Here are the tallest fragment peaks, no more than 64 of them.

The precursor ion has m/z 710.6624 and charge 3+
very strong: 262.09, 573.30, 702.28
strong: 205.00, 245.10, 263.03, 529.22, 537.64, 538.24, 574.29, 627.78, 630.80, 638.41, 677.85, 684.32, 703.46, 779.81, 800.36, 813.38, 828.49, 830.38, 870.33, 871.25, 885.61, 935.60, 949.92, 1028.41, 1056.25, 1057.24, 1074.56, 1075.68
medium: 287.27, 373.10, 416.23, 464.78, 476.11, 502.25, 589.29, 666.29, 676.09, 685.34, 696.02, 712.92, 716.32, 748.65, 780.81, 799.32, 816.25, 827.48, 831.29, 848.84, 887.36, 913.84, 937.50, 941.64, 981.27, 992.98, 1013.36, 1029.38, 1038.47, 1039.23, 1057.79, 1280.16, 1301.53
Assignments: y2 = 262.09; y5 = 573.30; y5++ = 287.27; y6 = 702.28; y7 = 830.38; y9 = 1074.56; y9++ = 537.64; y10++ = 630.80; y15++ = 885.61; y16++ = 949.92; b4 = 476.11; b7 = 799.32; b8 = 870.33; b13++ = 779.81; y2-NH3 = 245.10; y7-NH3 = 813.38; a2 = 205.00; y11++ or b6-H2O = 666.29; b6 or y6-H2O = 684.32; y5 13C = 574.29; y6 13C = 703.46; y7 13C = 831.29; b8 13C = 871.25; y9 13C = 1075.68
Proposed sequence: TMQDHADAWPFKEPVDSR, probability 0.99
Chemical formula: C93H136N26O30S
Precursor error: +0.8 ppm
Intensity explained: 56%
Bond coverage: 10 of 17
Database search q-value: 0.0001
Observed mass: 2128.965 Da

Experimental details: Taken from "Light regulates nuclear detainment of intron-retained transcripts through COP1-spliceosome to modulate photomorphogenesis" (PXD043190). The sample under study is from Arabidopsis thaliana. Experimental condition: genotype: DCS5 overexpression (YFP tag); treatment: immunoprecipitation bait DCS5 (YFP tag). The enzyme used for digestion was trypsin. Fragmentation: HCD; instrument: Orbitrap Fusion. Fragment tolerance: 0.5 m/z.